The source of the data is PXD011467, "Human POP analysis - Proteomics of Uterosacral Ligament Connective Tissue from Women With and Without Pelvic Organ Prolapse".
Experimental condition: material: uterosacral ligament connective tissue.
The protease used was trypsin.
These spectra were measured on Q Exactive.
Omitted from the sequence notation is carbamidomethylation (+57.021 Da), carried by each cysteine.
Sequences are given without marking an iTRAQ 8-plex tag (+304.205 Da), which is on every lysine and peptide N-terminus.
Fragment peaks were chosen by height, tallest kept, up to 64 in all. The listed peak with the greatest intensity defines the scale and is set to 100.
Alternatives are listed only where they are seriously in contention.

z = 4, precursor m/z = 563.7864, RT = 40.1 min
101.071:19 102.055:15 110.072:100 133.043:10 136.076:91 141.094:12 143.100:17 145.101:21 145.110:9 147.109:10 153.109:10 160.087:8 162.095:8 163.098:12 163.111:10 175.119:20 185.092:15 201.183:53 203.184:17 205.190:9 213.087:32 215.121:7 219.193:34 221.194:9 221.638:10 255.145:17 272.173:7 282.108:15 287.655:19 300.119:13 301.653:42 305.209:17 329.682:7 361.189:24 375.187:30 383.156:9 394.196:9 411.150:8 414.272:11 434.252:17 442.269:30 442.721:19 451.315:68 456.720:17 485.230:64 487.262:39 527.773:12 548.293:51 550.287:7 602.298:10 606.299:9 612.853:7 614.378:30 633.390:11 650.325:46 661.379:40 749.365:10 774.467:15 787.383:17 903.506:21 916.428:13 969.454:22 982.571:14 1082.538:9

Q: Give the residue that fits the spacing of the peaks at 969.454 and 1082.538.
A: The gap comes to 113.084. The residue that fits is leucine or isoleucine (L/I), residue mass 113.084.

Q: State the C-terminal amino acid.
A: Lysine, symbol K.

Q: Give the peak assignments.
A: y1 +K 451.315, y2 +Y 614.378, b1 +H 442.269, b1^2 221.638, b2 +C 602.298, b2^2 301.653, b3 +F 749.365, b3^2 375.187, b4^2 +Y 456.720, b5 +G 969.454, b5^2 485.230, b6 +L 1082.538, a1 414.272, int. PDS-18 282.108, int. PDS 300.119, imm Q 101.071, imm E 102.055, imm H 110.072, imm C(cam) 133.043, imm Y 136.076, tag ion 305.209

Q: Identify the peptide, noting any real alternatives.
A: {"HCFYGLQPDSEYK": "firm"}

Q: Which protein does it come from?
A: Collagen alpha-1(XIV) chain (COL14A1, Q05707), residues 972 to 984.

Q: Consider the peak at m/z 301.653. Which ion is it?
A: Peak at m/z 301.653, assigned b2^2: the first 2 residues (HC), charge 2+.

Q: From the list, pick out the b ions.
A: b1, b2, b3, b4, b5 and b6.

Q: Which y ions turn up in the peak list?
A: y1 and y2.